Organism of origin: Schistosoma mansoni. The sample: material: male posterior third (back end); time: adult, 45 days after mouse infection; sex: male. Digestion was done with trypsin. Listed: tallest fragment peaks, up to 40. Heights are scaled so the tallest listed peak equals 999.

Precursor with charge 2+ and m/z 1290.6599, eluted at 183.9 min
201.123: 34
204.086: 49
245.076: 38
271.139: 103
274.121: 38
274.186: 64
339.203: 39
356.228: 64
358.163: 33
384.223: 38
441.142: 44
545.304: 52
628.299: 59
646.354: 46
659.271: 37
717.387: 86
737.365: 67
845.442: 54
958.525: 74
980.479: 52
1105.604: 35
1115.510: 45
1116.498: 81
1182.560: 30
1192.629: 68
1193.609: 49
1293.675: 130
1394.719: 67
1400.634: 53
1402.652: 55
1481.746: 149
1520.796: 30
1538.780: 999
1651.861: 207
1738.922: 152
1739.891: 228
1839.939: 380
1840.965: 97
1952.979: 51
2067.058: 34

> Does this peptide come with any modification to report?
No, none.

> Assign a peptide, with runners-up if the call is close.
VGNIEDITSIGSTTSFLQATAAEVR
Est. probability: 99%

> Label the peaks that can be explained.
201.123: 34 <int. SI>
204.086: 49 <?>
245.076: 38 <int. ED>
271.139: 103 <b3>
274.121: 38 <?>
274.186: 64 <y2>
339.203: 39 <?>
356.228: 64 <a4>
358.163: 33 <?>
384.223: 38 <b4>
441.142: 44 <?>
545.304: 52 <y5>
628.299: 59 <b6>
646.354: 46 <y6>
659.271: 37 <?>
717.387: 86 <y7>
737.365: 67 <?>
845.442: 54 <y8>
958.525: 74 <y9>
980.479: 52 <?>
1105.604: 35 <y10>
1115.510: 45 <?>
1116.498: 81 <?>
1182.560: 30 <?>
1192.629: 68 <y11>
1193.609: 49 <?>
1293.675: 130 <y12>
1394.719: 67 <y13>
1400.634: 53 <?>
1402.652: 55 <?>
1481.746: 149 <y14>
1520.796: 30 <?>
1538.780: 999 <y15>
1651.861: 207 <y16>
1738.922: 152 <?>
1739.891: 228 <?>
1839.939: 380 <y18>
1840.965: 97 <?>
1952.979: 51 <?>
2067.058: 34 <?>